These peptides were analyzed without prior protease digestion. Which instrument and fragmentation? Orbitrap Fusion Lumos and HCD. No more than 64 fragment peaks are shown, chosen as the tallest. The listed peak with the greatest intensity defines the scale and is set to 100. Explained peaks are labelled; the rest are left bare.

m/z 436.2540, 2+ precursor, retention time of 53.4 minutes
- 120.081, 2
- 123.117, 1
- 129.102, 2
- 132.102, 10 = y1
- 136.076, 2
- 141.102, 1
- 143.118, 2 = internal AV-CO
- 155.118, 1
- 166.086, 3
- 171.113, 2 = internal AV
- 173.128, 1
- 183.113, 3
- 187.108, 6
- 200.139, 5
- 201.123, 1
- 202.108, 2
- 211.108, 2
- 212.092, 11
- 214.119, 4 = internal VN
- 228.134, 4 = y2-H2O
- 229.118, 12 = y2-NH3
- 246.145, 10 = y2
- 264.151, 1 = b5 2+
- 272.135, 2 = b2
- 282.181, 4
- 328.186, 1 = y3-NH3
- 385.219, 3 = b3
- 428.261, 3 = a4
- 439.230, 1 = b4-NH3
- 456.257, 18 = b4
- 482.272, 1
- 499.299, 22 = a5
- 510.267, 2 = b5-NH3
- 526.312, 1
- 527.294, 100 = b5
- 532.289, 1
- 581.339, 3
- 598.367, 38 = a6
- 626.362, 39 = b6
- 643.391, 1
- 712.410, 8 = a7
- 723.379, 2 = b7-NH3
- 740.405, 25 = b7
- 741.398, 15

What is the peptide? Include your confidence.
1. RDLAAVNL [0.99]

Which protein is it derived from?
Fatty acid synthase (FASN, P49327), residues 2138 to 2145.

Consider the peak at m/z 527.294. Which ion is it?
What appears at m/z 527.294 is b5, namely the first 5 residues (RDLAA), charge 1+.

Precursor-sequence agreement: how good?
Referenced to the computed m/z of 436.2534, the error is +1.3 ppm.